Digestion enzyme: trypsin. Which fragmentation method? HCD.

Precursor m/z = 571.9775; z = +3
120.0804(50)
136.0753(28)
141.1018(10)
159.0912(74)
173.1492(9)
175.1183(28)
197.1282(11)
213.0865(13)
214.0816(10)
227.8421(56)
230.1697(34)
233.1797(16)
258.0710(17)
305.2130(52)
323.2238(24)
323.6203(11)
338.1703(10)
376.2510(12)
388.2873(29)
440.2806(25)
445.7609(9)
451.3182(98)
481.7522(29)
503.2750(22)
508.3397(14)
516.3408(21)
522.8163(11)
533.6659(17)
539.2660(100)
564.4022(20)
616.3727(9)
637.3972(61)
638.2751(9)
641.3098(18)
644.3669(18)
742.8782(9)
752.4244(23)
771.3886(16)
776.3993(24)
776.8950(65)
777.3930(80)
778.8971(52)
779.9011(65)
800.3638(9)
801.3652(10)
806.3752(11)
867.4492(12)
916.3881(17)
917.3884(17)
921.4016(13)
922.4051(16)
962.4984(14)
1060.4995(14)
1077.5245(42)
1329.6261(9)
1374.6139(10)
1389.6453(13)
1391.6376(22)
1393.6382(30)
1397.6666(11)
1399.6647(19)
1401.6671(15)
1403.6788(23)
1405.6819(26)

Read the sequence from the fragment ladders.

The precursor's neutral mass is 1712.911 Da, given m/z 571.9775 and charge 3+.

y series, read from the C-terminus, starting from water plus a proton (19.018):
y1 451.3182: +432.3004 = K(+304.21)
y2 637.3972: +186.0790 = W
y3 752.4244: +115.0272 = D
y4 867.4492: +115.0248 = D
Going from the last y ion to the whole peptide (MH+): 846.47 = an unread stretch

Start at 1.007 (a proton) and follow the b series from the N-terminus:
b1 376.2510: +375.2437 = A with the terminal +304.21
b? 962.4984: +586.2474 = an unread stretch
b? 1077.5245: +115.0261 = D
Interval from the last b ion to the full peptide (MH+ less H2O): 618.38 = possibly K(+304.21) + W

Between the cleavages of b 376.2510 and y 867.4492, by the precursor mass: 471.23 = an unread stretch

Reading, N- to C-terminus: [+304.2071]-A<gap 471.23>DDWK[+304.2071] (unresolved stretches are given as masses).

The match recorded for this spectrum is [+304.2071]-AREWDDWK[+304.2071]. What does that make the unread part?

Gap 471.23 -> REW (471.223)
Whole peptide: calculated 1712.913 Da, measured 1712.911.

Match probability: 0.99
Explained peaks: [(539.2660, "b(6)^2+"), (451.3182, "y(1)"), (159.0912, "immonium W"), (637.3972, "y(2)"), (305.2130, "intact tag"), (1077.5245, "b(6)"), (481.7522, "b(5)^2+"), (752.4244, "y(3)"), (644.3669, "b(3)-17"), (962.4984, "b(5)"), (1060.4995, "b(6)-17"), (376.2510, "b(1)"), (867.4492, "y(4)")]